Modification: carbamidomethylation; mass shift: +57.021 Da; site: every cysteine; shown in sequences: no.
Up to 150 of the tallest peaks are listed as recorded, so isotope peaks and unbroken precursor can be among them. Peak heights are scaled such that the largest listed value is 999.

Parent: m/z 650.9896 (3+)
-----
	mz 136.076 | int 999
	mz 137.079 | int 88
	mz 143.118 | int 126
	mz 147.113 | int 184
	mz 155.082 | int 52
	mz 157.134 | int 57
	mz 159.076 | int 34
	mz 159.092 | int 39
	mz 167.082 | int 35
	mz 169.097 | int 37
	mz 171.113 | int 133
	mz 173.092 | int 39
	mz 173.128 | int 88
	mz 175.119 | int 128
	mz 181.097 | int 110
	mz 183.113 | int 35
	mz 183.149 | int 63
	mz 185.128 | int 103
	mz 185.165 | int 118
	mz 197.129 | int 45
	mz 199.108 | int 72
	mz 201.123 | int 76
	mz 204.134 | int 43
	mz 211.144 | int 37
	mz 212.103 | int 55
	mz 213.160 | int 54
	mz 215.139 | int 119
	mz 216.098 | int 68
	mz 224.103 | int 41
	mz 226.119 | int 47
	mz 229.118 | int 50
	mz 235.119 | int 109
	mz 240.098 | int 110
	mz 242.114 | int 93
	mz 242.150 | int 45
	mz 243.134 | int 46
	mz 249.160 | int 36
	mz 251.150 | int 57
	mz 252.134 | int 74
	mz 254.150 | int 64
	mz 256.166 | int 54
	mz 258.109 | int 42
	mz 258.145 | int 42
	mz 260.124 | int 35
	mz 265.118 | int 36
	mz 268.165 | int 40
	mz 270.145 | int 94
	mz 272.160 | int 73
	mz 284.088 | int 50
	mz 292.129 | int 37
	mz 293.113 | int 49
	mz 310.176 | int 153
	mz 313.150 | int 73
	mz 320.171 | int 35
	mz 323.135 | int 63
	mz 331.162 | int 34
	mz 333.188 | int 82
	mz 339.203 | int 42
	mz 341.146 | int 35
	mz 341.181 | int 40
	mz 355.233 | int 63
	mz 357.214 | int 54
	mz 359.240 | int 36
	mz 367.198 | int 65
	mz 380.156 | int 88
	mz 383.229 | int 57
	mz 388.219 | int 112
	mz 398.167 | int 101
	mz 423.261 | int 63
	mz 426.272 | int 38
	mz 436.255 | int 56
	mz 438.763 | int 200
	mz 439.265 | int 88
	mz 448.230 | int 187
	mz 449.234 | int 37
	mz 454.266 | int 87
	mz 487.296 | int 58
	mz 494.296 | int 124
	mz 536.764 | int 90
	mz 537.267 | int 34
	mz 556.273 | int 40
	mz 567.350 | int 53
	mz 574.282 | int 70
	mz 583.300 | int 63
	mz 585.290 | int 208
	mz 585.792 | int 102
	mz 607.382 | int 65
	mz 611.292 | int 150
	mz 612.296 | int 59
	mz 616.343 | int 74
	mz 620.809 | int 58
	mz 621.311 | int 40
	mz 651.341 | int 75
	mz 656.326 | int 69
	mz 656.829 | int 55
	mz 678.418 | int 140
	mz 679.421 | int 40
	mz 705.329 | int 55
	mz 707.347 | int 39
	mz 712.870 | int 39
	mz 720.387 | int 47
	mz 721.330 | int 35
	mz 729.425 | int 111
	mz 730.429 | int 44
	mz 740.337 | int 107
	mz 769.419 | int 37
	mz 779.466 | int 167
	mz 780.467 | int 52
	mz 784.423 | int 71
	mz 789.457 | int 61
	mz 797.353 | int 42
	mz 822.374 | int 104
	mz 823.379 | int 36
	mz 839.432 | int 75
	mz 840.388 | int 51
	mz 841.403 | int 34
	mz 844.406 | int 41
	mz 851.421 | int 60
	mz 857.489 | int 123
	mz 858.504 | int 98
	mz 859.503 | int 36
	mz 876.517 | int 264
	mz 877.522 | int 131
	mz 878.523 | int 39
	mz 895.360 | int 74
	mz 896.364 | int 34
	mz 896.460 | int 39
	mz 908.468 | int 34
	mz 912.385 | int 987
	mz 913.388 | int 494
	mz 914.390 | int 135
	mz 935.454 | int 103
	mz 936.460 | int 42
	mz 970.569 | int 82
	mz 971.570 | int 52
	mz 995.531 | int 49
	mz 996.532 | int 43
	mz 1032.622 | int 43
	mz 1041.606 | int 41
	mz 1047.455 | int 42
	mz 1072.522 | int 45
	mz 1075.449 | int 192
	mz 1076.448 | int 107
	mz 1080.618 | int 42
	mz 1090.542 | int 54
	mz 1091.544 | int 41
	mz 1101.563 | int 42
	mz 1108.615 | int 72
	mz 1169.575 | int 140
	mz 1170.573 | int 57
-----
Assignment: RYQYEGDYPTAIALYK
Confidence in the match: near certain
Intensity explained: 53%
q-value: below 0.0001
Source protein: Lipoprotein NlpI (nlpI, B6ENE7)
Location: 245-260
Organism: Aliivibrio salmonicida
Neutral mass: 1949.947 Da
Order taken from the database: R1-Y2
Fragment assignments: Y immonium (136.076), b7 (912.385), b7+i (913.388), y8 (876.517), y8^2 (438.763), b8 (1075.449), b3 (448.230), y1 (147.113), y7 (779.466), y2 (310.176), b4 (611.292), y6 (678.418), b7+2i (914.390), int(PT-CO) (171.113), y8+i (877.522), y4 (494.296), int(PT-H2O) (181.097), b8+i (1076.448), b5 (740.337), int(AI) (185.128), y8-H2O (858.504), int(PTA) (270.145), y8^2+i (439.265), Y immonium+i (137.079), int(PTAIA) (454.266), int(PTA-H2O) (252.134), b7-NH3 (895.360), int(PT) (199.108), y5 (607.382), a4 (583.300), y3 (423.261), b4+i (612.296), int(AI-CO) (157.134), int(PTAI) (383.229), int(TAIA) (357.214), int(AIA) (256.166), int(PTAIAL) (567.350), y7+i (780.467), int(TA-H2O) (155.082), int(YE) (293.113), a8 (1047.455), b6 (797.353), y6+i (679.421), y8+2i (878.523), int(TA) (173.092), int(YQ) (292.129), b3+i (449.234), int(YE-CO) (265.118), y8-H2O+i (859.503), b2 (320.171), b7-NH3+i (896.364)

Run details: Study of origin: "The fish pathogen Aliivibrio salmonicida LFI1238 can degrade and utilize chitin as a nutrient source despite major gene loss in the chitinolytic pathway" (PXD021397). Derived from Aliivibrio salmonicida LFI1238. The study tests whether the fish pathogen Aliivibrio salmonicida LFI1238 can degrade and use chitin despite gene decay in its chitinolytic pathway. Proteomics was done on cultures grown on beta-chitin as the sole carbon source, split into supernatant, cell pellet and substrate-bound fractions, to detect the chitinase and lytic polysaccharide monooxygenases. Sample details: strain: LFI1238; medium: minimal medium with 1% beta-chitin as sole carbon source; time: mid-exponential phase. Proteolysis: trypsin. Fragmentation was carried out by HCD, with Q Exactive as the instrument.